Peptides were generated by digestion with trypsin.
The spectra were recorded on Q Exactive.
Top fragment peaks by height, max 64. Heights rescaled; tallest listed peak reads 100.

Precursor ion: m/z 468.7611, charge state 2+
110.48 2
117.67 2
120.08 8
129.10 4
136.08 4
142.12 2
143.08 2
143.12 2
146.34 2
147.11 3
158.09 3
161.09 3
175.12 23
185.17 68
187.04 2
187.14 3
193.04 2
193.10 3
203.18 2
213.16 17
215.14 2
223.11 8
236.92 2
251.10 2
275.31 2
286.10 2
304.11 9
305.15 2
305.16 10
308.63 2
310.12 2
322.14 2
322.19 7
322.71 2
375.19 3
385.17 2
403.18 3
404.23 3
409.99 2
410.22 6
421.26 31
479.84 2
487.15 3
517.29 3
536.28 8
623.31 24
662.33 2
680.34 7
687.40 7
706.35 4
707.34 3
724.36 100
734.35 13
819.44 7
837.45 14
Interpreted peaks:
mz,ion
120.08,F immonium
158.09,y1-17
175.12,y1
185.17,a2
187.14,LT-28 internal
213.16,b2
215.14,LT internal
286.10,TSD-18 internal
304.11,TSD internal
305.16,y2-17
322.19,y2
403.18,TSDV internal
404.23,y3-17
410.22,y7-18^2
421.26,y3
536.28,y4
623.31,y5
706.35,y6-18
724.36,y6
819.44,y7-18
837.45,y7
Call: VLTSDVFR, high, 99%
Precursor error: +0.0 ppm; Backbone bonds with an ion: 7 of 7; Observed mass: 935.508 Da; Stretches of unproven order: none